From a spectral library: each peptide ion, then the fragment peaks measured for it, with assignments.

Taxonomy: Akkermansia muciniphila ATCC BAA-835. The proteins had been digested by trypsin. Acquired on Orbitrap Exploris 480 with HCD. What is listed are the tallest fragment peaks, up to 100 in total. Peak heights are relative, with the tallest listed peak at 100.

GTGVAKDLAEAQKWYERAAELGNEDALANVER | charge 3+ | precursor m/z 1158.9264
128.7606	11	?
128.7743	29	?
128.7977	14	?
128.8114	31	?
128.8349	7	?
128.8485	18	?
128.8728	5	?
128.8852	5	?
129.1021	15	?
175.1184	13	y1
198.0883	6	b3-H2O
200.1395	9	?
213.1600	10	?
287.1718	9	a4
312.2280	7	?
315.1664	9	b4
358.2083	4	a5
368.1928	8	b5-H2O
386.2049	10	b5
514.2951	5	b6
628.3428	9	?
741.4233	8	?
772.4341	18	y7
812.4619	5	?
817.3907	6	?
864.4382	6	y16 2+
864.9448	8	y16 2+ 13C
887.4572	5	y8
929.4581	4	?
941.5059	4	?
965.1365	5	?
965.4670	13	?
987.8260	4	?
998.4756	5	y9-H2O
1010.5019	6	y18 2+
1023.5048	6	b19 2+
1023.8199	8	?
1030.5216	23	?
1031.1625	4	?
1053.9103	5	?
1054.2064	16	?
1054.8481	4	?
1074.5278	4	?
1087.2418	5	?
1087.5551	11	?
1103.5387	6	y19 2+
1104.0311	10	y19 2+ 13C
1105.9208	4	?
1106.2312	12	y30 3+
1126.1611	7	?
1126.6218	5	?
1133.5616	6	?
1135.5659	4	b21-H2O 2+
1138.2804	4	?
1138.5750	5	?
1139.8964	4	?
1141.5851	10	b12
1144.5919	11	b21 2+
1144.9058	4	?
1146.9098	6	?
1147.2429	16	?
1147.5443	15	?
1147.9215	7	?
1150.0872	10	?
1152.5880	5	?
1152.9152	41	p-H2O 3+
1153.2478	100	p-NH3 3+
1154.2815	13	?
1154.8595	6	?
1168.0779	7	?
1187.5697	4	y11
1232.1150	8	?
1254.6653	5	?
1267.1290	9	y22 2+
1267.6123	16	?
1268.1353	9	?
1294.6499	6	b24 2+
1300.6576	5	y12
1301.7000	5	?
1332.1522	23	?
1352.1736	22	b25 2+
1367.1775	14	y24 2+
1367.6700	34	y24 2+ 13C
1393.7222	5	?
1423.7102	10	y25 2+
1425.1737	5	?
1444.7367	4	?
1447.1981	22	?
1472.2391	5	y26-H2O 2+
1480.7423	15	?
1481.2352	52	y26 2+
1482.7092	5	y14-H2O
1500.9067	9	?
1504.7146	5	?
1532.7161	9	?
1544.7960	5	?
1545.2842	13	y27 2+
1580.3163	5	?
1580.8055	18	y28 2+
1582.2681	5	?
Conf.: high

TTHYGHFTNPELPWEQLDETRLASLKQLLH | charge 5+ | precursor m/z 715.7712
101.0710	12	immonium Q
102.0549	15	immonium E
110.0713	23	immonium H
120.0809	17	immonium F
129.1022	44	?
130.0651	19	?
136.0757	13	immonium Y
156.0768	67	y1
159.0914	17	immonium W
183.1494	7	?
199.1082	6	PE-CO internal
227.1026	33	PE internal
256.1446	19	PW-CO internal
269.1614	11	y2
284.1401	28	PW internal
340.1930	19	?
413.1824	22	PWE internal
422.6914	8	b7 2+
429.1877	8	b11 3+
464.2096	10	b8-H2O 2+
473.2143	10	b8 2+
483.3293	10	LKQL internal
508.2237	6	?
521.2296	13	b9-H2O 2+
528.2345	7	?
530.2363	44	b9 2+
541.2392	9	PWEQ internal
542.2349	16	b5-H2O
545.0484	11	?
545.3006	13	?
578.7643	14	b10 2+
583.3308	11	?
598.7776	6	?
605.3020	7	?
629.2848	26	?
629.8033	13	?
630.0933	11	?
630.3187	6	?
634.7712	14	b11-NH3 2+
638.4028	6	y5
640.3970	9	y11 2+
643.2835	100	b11 2+
669.3082	7	a6
683.9070	8	?
685.8256	7	?
690.8194	8	b12-H2O 2+
691.3138	14	b12-NH3 2+
694.0473	8	y17 3+
697.3007	12	b6
699.8257	61	b12 2+
702.3829	10	?
704.9125	11	y12 2+
707.3671	8	?
711.3837	9	?
711.6327	41	?
711.8823	49	?
712.1249	31	?
712.5769	10	?
712.7673	8	?
719.4227	12	?
720.3972	13	?
720.7223	13	?
726.3962	72	y18 3+
731.4098	9	?
748.3541	13	b13 2+
762.4313	43	y13 2+
764.0912	17	y19 3+
769.7562	11	?
770.4070	7	?
783.4651	15	?
783.9538	8	?
807.4526	6	?
818.9745	42	y14 2+
836.4630	9	?
839.4623	19	y21 3+
839.7840	19	?
841.8970	6	?
845.4329	12	?
855.4706	35	?
874.4969	15	y15-NH3 2+
878.4583	61	?
883.0037	41	y15 2+
906.4297	6	?
909.8211	22	?
911.4796	33	?
930.0007	8	?
938.5202	11	y16-H2O 2+
947.5256	48	y16 2+
955.0110	6	?
973.0242	7	?
1011.5643	13	?
1012.5476	8	?
1032.0558	6	y17-NH3 2+
1040.5667	23	y17 2+
1059.4681	29	b9
1080.5869	7	y18-NH3 2+
1089.0983	50	y18 2+
1145.6387	7	y19 2+
1285.5532	8	b11
1398.6511	15	b12
Conf.: very high